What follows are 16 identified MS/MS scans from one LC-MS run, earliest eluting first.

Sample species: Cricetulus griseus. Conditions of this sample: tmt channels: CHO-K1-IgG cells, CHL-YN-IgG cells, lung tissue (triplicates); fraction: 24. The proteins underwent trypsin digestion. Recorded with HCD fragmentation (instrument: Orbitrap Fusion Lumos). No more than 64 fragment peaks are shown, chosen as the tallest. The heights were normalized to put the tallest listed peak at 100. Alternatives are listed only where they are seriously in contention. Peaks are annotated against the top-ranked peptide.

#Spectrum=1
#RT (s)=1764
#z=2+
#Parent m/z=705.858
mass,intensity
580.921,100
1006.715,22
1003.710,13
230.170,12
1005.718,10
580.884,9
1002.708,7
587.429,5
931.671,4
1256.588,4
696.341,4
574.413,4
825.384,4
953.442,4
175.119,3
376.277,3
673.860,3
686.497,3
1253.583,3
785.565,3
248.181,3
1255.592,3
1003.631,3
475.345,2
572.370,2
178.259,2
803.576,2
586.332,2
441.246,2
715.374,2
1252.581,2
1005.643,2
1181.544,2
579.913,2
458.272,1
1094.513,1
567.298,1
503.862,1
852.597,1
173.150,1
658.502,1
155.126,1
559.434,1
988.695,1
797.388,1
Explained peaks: y1 +R (175.119); y4 +PSV (458.272); y5 +Q (586.332); y6 +E (715.374); y9 +SYE (1094.513); b3 +[+229.1629]-SSY (567.298); b4 +E (696.341); b5 +E (825.384); b6 +Q (953.442); y4-NH3 (441.246); a5 (797.388); intact tag (230.170)
Match: [+229.1629]-SSYEEQPSVR [strong, 90%]
Explained intensity: 14%
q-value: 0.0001
From protein: Transmembrane protein 231 (Tmem231, G3I4N6)
Residues whose order the peaks leave open: S2-Y3, P7-V9

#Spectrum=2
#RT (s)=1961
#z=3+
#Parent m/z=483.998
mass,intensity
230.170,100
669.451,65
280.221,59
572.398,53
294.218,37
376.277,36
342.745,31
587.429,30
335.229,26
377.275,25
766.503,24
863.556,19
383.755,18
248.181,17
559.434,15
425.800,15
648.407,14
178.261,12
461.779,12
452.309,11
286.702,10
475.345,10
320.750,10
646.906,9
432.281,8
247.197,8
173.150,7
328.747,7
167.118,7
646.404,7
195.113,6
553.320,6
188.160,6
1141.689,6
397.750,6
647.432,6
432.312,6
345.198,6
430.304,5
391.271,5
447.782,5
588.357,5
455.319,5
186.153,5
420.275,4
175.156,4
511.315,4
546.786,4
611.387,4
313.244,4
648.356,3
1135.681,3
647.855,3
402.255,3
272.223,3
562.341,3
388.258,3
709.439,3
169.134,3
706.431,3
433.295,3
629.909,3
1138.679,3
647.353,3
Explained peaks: y1 +K[+229.1629] (376.277); y2 +V (475.345); y3 +P (572.398); y3^2+ (286.702); y4 +P (669.451); y4^2+ (335.229); y5 +P (766.503); y5^2+ (383.755); y6 +P (863.556); y6^2+ (432.281); b1 +[+229.1629]-K[+229.1629] (587.429); b1^2+ (294.218); b2^2+ +P (342.745); b3^2+ +P (391.271); a1 (559.434); PP-CO internal (167.118); PP internal (195.113); intact tag (230.170)
Match: [+229.1629]-K[+229.1629]PPPPVK[+229.1629] [very strong, 99%]
Explained intensity: 59%
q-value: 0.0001
Residues whose order the peaks leave open: none

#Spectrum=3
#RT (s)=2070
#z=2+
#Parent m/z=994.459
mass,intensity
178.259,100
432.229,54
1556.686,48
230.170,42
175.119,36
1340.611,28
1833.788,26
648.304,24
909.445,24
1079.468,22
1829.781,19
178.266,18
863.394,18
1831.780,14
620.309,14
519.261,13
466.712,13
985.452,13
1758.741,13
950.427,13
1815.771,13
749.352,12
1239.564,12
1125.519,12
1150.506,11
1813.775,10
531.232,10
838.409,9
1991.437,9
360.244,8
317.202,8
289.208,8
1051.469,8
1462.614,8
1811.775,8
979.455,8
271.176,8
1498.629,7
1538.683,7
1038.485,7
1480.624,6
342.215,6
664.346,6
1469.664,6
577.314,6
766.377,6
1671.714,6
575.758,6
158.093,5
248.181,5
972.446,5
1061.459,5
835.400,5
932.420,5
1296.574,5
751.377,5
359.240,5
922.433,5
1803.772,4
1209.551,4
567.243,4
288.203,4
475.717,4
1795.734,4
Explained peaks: y1 +R (175.119); y2 +L (288.203); y3 +A (359.240); y5 +SM (577.314); y6 +S (664.346); y7 +S (751.377); y8 +S (838.409); y9 +A (909.445); y10 +E (1038.485); y11 +S (1125.519); y12 +N (1239.564); y13 +T (1340.611); y14 +E (1469.664); y15 +S (1556.686); y16 +D (1671.714); b1 +[+229.1629]-S (317.202); b2 +D (432.229); b3 +S (519.261); b4 +E (648.304); b5 +T (749.352); b6 +N (863.394); b7 +S (950.427); b8 +E (1079.468); b9 +A (1150.506); b13 (1498.629); y1-NH3 (158.093); y2-NH3 (271.176); y3-NH3 (342.215); y15-H2O (1538.683); b7-H2O (932.420); b8-H2O (1061.459); b13-H2O (1480.624); a1 (289.208); a4 (620.309); a6 (835.400); a7 (922.433); a8 (1051.469); precursor-H2O^2+ (985.452); intact tag (230.170)
Match: [+229.1629]-SDSETNSEASSSSMALR [very strong, 99%]
Explained intensity: 62%
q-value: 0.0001
Residues whose order the peaks leave open: none

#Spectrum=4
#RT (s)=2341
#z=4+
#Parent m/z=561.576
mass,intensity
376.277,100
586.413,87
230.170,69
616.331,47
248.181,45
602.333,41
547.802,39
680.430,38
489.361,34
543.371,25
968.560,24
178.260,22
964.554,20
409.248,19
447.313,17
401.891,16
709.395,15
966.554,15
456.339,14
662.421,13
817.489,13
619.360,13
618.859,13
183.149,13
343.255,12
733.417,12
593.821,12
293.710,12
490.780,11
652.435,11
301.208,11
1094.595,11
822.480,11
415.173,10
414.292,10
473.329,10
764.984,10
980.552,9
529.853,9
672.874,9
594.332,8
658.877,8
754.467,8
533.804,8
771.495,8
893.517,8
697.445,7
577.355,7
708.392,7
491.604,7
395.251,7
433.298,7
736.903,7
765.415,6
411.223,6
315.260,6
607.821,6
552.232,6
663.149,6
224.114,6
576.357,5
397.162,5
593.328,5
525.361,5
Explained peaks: y1 +K[+229.1629] (376.277); y2 +I (489.361); y3 +P (586.413); y3^2+ (293.710); y5 +GQ (771.495); b1 +[+229.1629]-I (343.255); b2 +L (456.339); b3 +S (543.371); b4 +H (680.430); b5 +H (817.489); b5^2+ (409.248); b6 +Y (980.552); b6^2+ (490.780); b7 +N (1094.595); b7^2+ (547.802); b8^2+ +H (616.331); b8^3+ (411.223); b9^2+ +L (672.874); b10^2+ +Q (736.903); b10^3+ (491.604); b11^2+ +G (765.415); y4-NH3 (697.445); y5-NH3 (754.467); b3-H2O (525.361); b4-H2O (662.421); b8-NH3^2+ (607.821); a1 (315.260); a4 (652.435); HYN internal (415.173); HHYN internal (552.232); intact tag (230.170)
Match: [+229.1629]-ILSHHYNHLQGQPIK[+229.1629] [very strong, 99%]
Explained intensity: 61%
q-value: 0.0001
From protein: Myb-binding protein 1A isoform X3 (Mybbp1a, A0A9J7GDD4)
Residues whose order the peaks leave open: none

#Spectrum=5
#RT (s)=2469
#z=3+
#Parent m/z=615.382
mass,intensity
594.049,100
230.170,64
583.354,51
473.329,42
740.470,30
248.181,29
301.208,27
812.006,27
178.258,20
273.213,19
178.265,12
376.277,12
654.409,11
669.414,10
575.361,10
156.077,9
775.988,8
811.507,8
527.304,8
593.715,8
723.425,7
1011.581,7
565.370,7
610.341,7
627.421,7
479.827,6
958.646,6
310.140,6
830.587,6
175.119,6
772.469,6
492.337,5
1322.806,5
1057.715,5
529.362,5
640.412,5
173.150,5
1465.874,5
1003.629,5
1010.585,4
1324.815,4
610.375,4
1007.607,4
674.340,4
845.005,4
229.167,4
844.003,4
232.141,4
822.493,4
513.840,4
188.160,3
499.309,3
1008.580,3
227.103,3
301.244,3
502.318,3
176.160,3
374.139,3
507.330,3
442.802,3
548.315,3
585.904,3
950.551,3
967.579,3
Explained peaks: y1 +K[+229.1629] (376.277); y2 +P (473.329); y3 +K[+229.1629] (830.587); y4 +Q (958.646); y4^2+ (479.827); y5 +V (1057.715); y5^2+ (529.362); y6^2+ +I (585.904); y9^2+ +PEM[+15.9949] (772.469); b1 +[+229.1629]-A (301.208); b3 +PE (527.304); b4 +M[+15.9949] (674.340); y9-CH4SO^2+ (740.470); b4-CH4SO (610.341); b5-CH4SO (723.425); b6-CH4SO (822.493); b7-CH4SO (950.551); a1 (273.213); a3 (499.309); precursor-CH4SO^3+ (594.049); PEM[+15.9949] internal (374.139); intact tag (230.170)
Match: [+229.1629]-APEM[+15.9949]IVQK[+229.1629]PK[+229.1629] [very strong, 99%]
Explained intensity: 53%
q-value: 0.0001
Residues whose order the peaks leave open: P2-E3

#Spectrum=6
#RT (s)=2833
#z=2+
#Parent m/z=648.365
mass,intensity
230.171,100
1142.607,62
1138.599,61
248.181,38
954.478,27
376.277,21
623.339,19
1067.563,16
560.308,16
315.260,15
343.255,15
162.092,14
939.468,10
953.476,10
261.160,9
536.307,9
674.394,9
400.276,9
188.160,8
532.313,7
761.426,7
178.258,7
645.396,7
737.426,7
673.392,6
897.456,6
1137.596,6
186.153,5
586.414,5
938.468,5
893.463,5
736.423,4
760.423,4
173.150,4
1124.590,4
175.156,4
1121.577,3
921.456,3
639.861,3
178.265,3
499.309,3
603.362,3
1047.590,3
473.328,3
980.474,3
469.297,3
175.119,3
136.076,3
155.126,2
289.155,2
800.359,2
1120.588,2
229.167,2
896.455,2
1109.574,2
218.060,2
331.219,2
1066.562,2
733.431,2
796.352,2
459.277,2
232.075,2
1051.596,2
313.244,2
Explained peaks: y1 +K[+229.1629] (376.277); y2 +C[+57.0215] (536.307); y3 +S (623.339); y4 +I (736.423); y5 +C[+57.0215] (896.455); y6 +G (953.476); b1 +[+229.1629]-L (343.255); b2 +G (400.276); b3 +C[+57.0215] (560.308); b4 +I (673.392); b5 +S (760.423); a1 (315.260); a3 (532.313); a4 (645.396); intact tag (230.171)
Match: [+229.1629]-LGC[+57.0215]ISC[+57.0215]K[+229.1629] [very strong, 99%]
Explained intensity: 39%
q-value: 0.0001
Residues whose order the peaks leave open: none

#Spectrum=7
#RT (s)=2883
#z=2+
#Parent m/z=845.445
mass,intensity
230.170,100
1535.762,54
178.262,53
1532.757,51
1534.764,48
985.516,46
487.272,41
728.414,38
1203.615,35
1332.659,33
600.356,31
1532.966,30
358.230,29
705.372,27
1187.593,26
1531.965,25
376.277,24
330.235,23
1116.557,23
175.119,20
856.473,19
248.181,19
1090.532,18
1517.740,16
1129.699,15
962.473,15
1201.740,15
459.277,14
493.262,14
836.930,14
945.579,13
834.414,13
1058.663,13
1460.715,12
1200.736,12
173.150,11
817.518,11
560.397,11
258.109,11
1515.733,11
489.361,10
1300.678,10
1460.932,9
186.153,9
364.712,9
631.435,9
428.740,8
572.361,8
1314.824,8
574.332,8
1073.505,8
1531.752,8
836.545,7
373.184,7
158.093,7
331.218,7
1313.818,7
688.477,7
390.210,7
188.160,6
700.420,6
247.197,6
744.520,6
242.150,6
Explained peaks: y1 +R (175.119); y3 +QS (390.210); y5 +AL (574.332); y6 +M (705.372); y7 +E (834.414); y8 +Q (962.473); y9 +Q (1090.532); y10 +L (1203.615); y11 +E (1332.659); b1 +[+229.1629]-Q (358.230); b2 +E (487.272); b3 +L (600.356); b4 +Q (728.414); b5 +Q (856.473); b6 +E (985.516); b7 +M (1116.557); b8 +A (1187.593); b9 +L (1300.678); y1-NH3 (158.093); y3-NH3 (373.184); y9-NH3 (1073.505); a1 (330.235); a2 (459.277); a3 (572.361); a4 (700.420); precursor-NH3^2+ (836.930); LQ internal (242.150); QE internal (258.109); intact tag (230.170)
Match: [+229.1629]-QELQQEMALQSR [very strong, 99%]
Explained intensity: 53%
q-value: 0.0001
Residues whose order the peaks leave open: Q10-S11
Probably mixed in: [+229.1629]-TK[+229.1629]EQLAALK[+229.1629], charge 2, m/z 845.05; its peaks: y1 (376.277); y2 (489.361); y3 (560.397); y4 (631.435); b2 (688.477); y5 (744.520); b3 (817.518); b4 (945.579); b5 (1058.663); b6 (1129.699); b7 (1200.736); b8 (1313.818)

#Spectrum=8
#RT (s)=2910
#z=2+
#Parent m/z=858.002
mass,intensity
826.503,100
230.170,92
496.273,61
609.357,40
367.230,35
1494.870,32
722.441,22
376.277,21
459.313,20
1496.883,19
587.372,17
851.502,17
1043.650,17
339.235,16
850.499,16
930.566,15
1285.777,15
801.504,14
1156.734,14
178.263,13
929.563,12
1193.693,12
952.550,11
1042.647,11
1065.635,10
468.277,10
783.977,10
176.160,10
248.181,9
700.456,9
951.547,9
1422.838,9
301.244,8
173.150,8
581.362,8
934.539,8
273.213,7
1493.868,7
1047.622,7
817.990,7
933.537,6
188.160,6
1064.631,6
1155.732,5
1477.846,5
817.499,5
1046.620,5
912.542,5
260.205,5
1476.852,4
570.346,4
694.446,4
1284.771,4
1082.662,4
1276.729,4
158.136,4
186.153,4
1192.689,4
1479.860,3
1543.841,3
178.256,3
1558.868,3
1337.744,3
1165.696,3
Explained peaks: y1 +K[+229.1629] (376.277); b1 +[+229.1629]-H (367.230); b2 +E (496.273); b3 +I (609.357); b4 +I (722.441); b5 +Q (850.499); b6 +T (951.547); b7 +L (1064.631); b8 +Q (1192.689); y2-CH4SO (459.313); y3-CH4SO (587.372); y4-CH4SO (700.456); y5-CH4SO (801.504); y6-CH4SO (929.563); y7-CH4SO (1042.647); y8-CH4SO (1155.732); y9-CH4SO (1284.771); b6-H2O (933.537); b7-H2O (1046.620); a1 (339.235); a2 (468.277); a3 (581.362); a4 (694.446); intact tag (230.170); b5 isotope (851.502)
Match: [+229.1629]-HEIIQTLQM[+15.9949]K[+229.1629] [very strong, 99%]
Explained intensity: 53%
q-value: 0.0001
Residues whose order the peaks leave open: none

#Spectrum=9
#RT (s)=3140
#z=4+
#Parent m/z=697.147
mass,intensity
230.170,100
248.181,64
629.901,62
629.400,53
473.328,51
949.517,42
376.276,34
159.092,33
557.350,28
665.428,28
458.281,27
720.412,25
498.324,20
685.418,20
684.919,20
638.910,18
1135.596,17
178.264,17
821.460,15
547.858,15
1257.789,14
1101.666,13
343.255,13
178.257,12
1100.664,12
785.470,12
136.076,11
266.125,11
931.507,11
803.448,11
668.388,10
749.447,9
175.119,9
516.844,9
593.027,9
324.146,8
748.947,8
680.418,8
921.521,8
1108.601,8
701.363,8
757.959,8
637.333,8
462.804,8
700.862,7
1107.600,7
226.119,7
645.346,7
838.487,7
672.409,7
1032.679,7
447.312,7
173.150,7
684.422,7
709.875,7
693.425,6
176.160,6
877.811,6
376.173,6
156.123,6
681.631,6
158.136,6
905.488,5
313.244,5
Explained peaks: y1 +K[+229.1629] (376.276); y2 +P (473.328); y5 +TTK[+229.1629] (1032.679); y5^2+ (516.844); y7 +PQ (1257.789); y7^2+ (629.400); y8^2+ +Q (693.425); b1 +[+229.1629]-L (343.255); b2 +D (458.281); b3 +V (557.350); b4 +Y (720.412); b5 +T (821.460); b6 +Q (949.517); b7 +W (1135.596); b9^2+ +HQ (700.862); y8-H2O^2+ (684.422); y8-NH3^2+ (684.919); y9-NH3^2+ (748.947); b5-H2O (803.448); b6-H2O (931.507); a6 (921.521); a7 (1107.600); QP internal (226.119); HQ internal (266.125); WH internal (324.146); PQTTK[+229.1629] internal (785.470); immonium Y (136.076); immonium W (159.092); intact tag (230.170); y7^2+ isotope (629.901); y8-NH3^2+ isotope (685.418); b9^2+ isotope (701.363); y9-NH3^2+ isotope (749.447); a7 isotope (1108.601)
Match: [+229.1629]-LDVYTQWHQQPQTTK[+229.1629]PK[+229.1629] [very strong, 99%]
Explained intensity: 67%
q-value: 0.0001
Residues whose order the peaks leave open: H8-Q9, P11-Q12, T13-K15

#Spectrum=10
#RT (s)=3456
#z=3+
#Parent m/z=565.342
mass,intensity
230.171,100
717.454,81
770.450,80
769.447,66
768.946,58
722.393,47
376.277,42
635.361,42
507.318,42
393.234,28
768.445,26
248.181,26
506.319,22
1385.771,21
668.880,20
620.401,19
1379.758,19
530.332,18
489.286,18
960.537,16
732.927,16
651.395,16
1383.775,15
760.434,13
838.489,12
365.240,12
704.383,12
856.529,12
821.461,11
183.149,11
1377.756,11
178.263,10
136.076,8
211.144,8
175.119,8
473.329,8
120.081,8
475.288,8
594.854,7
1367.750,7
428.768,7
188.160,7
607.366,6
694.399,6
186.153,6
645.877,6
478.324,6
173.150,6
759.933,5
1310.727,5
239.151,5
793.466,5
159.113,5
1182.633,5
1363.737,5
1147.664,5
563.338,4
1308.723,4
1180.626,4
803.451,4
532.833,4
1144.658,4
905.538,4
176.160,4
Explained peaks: y1 +K[+229.1629] (376.277); y2 +M (507.318); y3 +L (620.401); y4 +P (717.454); y7^2+ +SVR (530.332); y8^2+ +E (594.854); y9^2+ +L (651.395); b1 +[+229.1629]-Y (393.234); b2 +L (506.319); b3 +E (635.361); b4 +S (722.393); b5 +V (821.461); b6^2+ +R (489.286); y5-NH3 (856.529); y5-NH3^2+ (428.768); b4-H2O (704.383); b5-H2O (803.451); b6-NH3 (960.537); a1 (365.240); a2 (478.324); a3 (607.366); a4 (694.399); a5 (793.466); PL-CO internal (183.149); PL internal (211.144); immonium Y (136.076); intact tag (230.171)
Match: [+229.1629]-YLESVRPLMK[+229.1629] [very strong, 99%]
Explained intensity: 54%
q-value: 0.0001
From protein: Carnitine O-palmitoyltransferase 1, liver isoform (Cpt1a, A0A8C2QKQ4)
Residues whose order the peaks leave open: none

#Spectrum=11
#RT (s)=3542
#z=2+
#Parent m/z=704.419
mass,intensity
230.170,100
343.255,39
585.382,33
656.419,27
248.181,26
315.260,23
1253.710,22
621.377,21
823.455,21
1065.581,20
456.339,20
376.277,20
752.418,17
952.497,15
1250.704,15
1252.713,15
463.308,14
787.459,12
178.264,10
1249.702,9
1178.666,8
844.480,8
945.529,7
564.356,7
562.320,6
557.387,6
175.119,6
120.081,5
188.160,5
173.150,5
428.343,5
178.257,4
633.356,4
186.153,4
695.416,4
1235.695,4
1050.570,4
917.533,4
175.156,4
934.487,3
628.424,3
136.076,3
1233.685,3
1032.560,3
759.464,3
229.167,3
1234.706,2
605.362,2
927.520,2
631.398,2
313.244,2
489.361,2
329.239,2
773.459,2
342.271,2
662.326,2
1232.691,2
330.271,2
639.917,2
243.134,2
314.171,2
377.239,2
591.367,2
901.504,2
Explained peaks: y1 +K[+229.1629] (376.277); y2 +S (463.308); y3 +T (564.356); y4 +G (621.377); y5 +M (752.418); y6 +A (823.455); y7 +E (952.497); y8 +L (1065.581); b1 +[+229.1629]-L (343.255); b2 +L (456.339); b3 +E (585.382); b4 +A (656.419); b5 +M (787.459); b6 +G (844.480); b7 +T (945.529); b8 +S (1032.560); y7-H2O (934.487); b7-H2O (927.520); a1 (315.260); a2 (428.343); a3 (557.387); a4 (628.424); a5 (759.464); a7 (917.533); precursor-H2O^2+ (695.416); LE internal (243.134); LEA internal (314.171); intact tag (230.170)
Match: [+229.1629]-LLEAMGTSK[+229.1629] [very strong, 99%]
Explained intensity: 70%
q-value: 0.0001
Residues whose order the peaks leave open: none

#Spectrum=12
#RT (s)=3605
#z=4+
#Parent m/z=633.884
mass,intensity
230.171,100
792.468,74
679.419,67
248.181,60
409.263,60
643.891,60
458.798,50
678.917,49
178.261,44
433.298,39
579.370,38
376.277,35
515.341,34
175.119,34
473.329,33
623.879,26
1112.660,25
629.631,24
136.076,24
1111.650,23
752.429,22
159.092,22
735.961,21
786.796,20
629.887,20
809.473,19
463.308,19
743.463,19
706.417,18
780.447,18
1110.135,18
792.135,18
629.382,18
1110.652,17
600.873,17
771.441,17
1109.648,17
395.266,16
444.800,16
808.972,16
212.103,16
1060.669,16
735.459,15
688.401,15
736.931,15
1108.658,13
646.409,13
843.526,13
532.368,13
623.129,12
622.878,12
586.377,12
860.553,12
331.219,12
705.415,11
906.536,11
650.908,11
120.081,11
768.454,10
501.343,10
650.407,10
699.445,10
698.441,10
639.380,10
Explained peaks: y1 +R (175.119); y5 (860.553); y7 +SL (1060.669); y8^2+ +W (623.879); y9^2+ +E (688.401); y10^2+ +Q (752.429); y11^2+ +I (808.972); b1 +[+229.1629]-T (331.219); b3^2+ +K[+229.1629]E (409.263); b4^2+ +V (458.798); b5^2+ +I (515.341); b6^2+ +Q (579.370); b7^2+ +E (643.891); b8^2+ +W (736.931); b9^2+ +S (780.447); y5-NH3 (843.526); b9-H2O^2+ (771.441); precursor-H2O^4+ (629.382); precursor-NH3^4+ (629.631); K[+229.1629]EV internal (586.377); immonium W (159.092); intact tag (230.171); precursor-NH3^4+ isotope (629.887); y11^2+ isotope (809.473)
Match: [+229.1629]-TK[+229.1629]EVIQEWSLTNIK[+229.1629]R [very strong, 99%]
Explained intensity: 43%
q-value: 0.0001
Residues whose order the peaks leave open: K2-E3, T11-K14

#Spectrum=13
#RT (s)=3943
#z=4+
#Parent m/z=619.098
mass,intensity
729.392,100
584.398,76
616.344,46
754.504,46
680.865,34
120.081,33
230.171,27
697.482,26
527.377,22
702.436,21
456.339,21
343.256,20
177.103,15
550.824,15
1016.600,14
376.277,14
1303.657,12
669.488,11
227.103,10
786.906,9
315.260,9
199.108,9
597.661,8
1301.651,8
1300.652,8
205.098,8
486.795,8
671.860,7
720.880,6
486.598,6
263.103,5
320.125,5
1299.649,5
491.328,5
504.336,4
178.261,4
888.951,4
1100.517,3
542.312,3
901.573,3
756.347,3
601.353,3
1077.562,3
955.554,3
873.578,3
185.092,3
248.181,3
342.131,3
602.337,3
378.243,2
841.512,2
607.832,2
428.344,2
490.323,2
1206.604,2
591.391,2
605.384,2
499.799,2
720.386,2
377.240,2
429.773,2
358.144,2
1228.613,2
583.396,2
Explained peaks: y1 +K[+229.1629] (376.277); y2 +Q (504.336); y3 +T (605.384); y4 +P (702.436); y5^2+ +R (429.773); y6^2+ +N (486.795); y7^2+ +Q (550.824); y8^2+ +M (616.344); y9^2+ +E (680.865); y10^2+ +P (729.392); y10^3+ (486.598); y11^2+ +D (786.906); y13^2+ +GF (888.951); b1 +[+229.1629]-I (343.256); b2 +L (456.339); b3 +A (527.377); b4 +G (584.398); b5 +L (697.482); b6 +G (754.504); b7 +F (901.573); b8 +D (1016.600); y5-NH3 (841.512); y6-NH3 (955.554); y7-NH3^2+ (542.312); y8-NH3^2+ (607.832); y9-H2O^2+ (671.860); y10-H2O^2+ (720.386); y10-NH3^2+ (720.880); a1 (315.260); a2 (428.344); a5 (669.488); a7 (873.578); GF-CO internal (177.103); PT internal (199.108); GF internal (205.098); PE internal (227.103); FD internal (263.103); GFD internal (320.125); DPE internal (342.131); PEM internal (358.144); PEMQNR internal (756.347); immonium F (120.081); intact tag (230.171)
Match: [+229.1629]-ILAGLGFDPEMQNRPTQK[+229.1629] [very strong, 99%]
Explained intensity: 89%
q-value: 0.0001
Residues whose order the peaks leave open: none

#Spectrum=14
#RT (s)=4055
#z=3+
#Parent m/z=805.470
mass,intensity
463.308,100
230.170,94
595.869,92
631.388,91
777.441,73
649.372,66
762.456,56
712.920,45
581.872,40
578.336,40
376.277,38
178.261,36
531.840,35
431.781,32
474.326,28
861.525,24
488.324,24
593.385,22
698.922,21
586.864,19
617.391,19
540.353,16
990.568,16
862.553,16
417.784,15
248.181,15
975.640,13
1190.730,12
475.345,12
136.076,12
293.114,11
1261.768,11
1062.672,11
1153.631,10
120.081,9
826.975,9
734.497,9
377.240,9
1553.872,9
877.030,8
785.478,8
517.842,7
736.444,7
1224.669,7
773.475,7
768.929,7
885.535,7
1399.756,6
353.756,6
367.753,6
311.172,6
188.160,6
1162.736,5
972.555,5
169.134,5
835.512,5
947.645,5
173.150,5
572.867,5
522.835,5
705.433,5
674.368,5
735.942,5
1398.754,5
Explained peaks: y1 +K[+229.1629] (376.277); y2 +S (463.308); y3 +D (578.336); y4 +A (649.372); y5 +L (762.456); y6 +V (861.525); y7 +E (990.568); y8 +Y (1153.631); y9 +A (1224.669); b1 +[+229.1629]-F (377.240); b2 +K[+229.1629] (734.497); b2^2+ (367.753); b3 +Q (862.553); b3^2+ (431.781); b4 +I (975.640); b4^2+ (488.324); b5 +S (1062.672); b5^2+ (531.840); b6 +Q (1190.730); b6^2+ (595.869); b7 +A (1261.768); b7^2+ (631.388); b8^2+ +Y (712.920); b9 +E (1553.872); b9^2+ (777.441); b10^2+ +V (826.975); y7-H2O (972.555); b5-H2O^2+ (522.835); b6-H2O^2+ (586.864); b9-NH3^2+ (768.929); a4 (947.645); a6 (1162.736); YE internal (293.114); immonium F (120.081); immonium Y (136.076); intact tag (230.170)
Match: [+229.1629]-FK[+229.1629]QISQAYEVLADSK[+229.1629] [very strong, 99%]
Explained intensity: 76%
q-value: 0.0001
Residues whose order the peaks leave open: none

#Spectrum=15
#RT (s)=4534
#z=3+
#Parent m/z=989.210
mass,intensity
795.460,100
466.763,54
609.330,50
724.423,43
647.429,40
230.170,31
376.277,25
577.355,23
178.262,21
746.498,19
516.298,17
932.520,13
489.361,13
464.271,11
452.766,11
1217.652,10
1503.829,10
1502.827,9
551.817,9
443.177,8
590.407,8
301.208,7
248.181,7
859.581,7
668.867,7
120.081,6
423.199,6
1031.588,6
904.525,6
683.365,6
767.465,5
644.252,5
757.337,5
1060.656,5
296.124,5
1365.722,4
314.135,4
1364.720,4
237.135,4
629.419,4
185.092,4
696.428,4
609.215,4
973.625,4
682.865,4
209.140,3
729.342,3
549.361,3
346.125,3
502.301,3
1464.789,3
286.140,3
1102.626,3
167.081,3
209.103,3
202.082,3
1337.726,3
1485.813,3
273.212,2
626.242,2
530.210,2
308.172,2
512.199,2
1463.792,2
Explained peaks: y1 +K[+229.1629] (376.277); y2 +L (489.361); y3 +T (590.407); y4 +G (647.429); y5 +V (746.498); y6 +L (859.581); y7 +N (973.625); y8 +S (1060.656); y12 (1502.827); b1 +[+229.1629]-A (301.208); b2 +Y (464.271); b3 +L (577.355); b4 +F (724.423); b5 +A (795.460); b6 +H (932.520); b6^2+ (466.763); b7 +V (1031.588); b7^2+ (516.298); b8 +A (1102.626); b8^2+ (551.817); b9 +D (1217.652); b9^2+ (609.330); b10 +F (1364.720); b10^2+ (682.865); b11 +V (1463.792); y4-H2O (629.419); y12-NH3 (1485.813); a1 (273.212); a3 (549.361); a4 (696.428); a5 (767.465); a6 (904.525); PS-H2O internal (167.081); PS internal (185.092); SN internal (202.082); AH internal (209.103); HV-CO internal (209.140); HV internal (237.135); VAD internal (286.140); PSE-H2O internal (296.124); AHV internal (308.172); PSE internal (314.135); SEE internal (346.125); HVAD internal (423.199); PSEE internal (443.177); PSEES internal (530.210); PSEESN internal (644.252); immonium F (120.081); intact tag (230.170); b10^2+ isotope (683.365); b10 isotope (1365.722); b11 isotope (1464.789); y12 isotope (1503.829)
Match: [+229.1629]-AYLFAHVADFVPSEESNLVGTLK[+229.1629] [very strong, 99%]
Explained intensity: 90%
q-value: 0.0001
Residues whose order the peaks leave open: P12-E15

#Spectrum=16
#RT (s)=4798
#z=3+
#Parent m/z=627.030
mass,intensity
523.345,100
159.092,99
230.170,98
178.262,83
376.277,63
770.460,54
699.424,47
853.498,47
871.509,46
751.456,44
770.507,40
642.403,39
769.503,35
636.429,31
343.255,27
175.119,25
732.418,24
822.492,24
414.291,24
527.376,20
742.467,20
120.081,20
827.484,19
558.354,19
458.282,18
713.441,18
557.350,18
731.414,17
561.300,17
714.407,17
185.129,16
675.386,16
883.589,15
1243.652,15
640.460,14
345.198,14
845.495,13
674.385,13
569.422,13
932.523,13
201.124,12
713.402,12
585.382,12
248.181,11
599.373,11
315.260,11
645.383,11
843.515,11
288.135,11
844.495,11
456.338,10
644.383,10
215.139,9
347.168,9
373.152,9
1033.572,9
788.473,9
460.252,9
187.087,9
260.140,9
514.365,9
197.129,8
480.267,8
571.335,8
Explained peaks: y1 +K[+229.1629] (376.277); y2 +F (523.345); y3 +I (636.429); y4 +D (751.456); y5 +A (822.492); b1 +[+229.1629]-L (343.255); b2 +A (414.291); b3 +L (527.376); b4 +D (642.403); b5 +G (699.424); b6 +A (770.460); b7 +T (871.509); b10 +WAD (1243.652); b7-H2O (853.498); a1 (315.260); a6 (742.467); a7 (843.515); AL internal (185.129); TW-CO internal (260.140); TW internal (288.135); WAD internal (373.152); immonium F (120.081); immonium W (159.092); intact tag (230.170)
Match: [+229.1629]-LALDGATWADIFK[+229.1629] [very strong, 99%]
Explained intensity: 58%
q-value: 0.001
Residues whose order the peaks leave open: none
Probably mixed in: [+229.1629]-DLVSSLTSGLLTIGDR, charge 3, m/z 626.03; its peaks: y1 (175.119); y3 (347.168); b2 (458.282); y4 (460.252); b3 (557.350); y5 (561.300); b4 (644.383); y6 (674.385); b5 (731.414); b6 (844.495)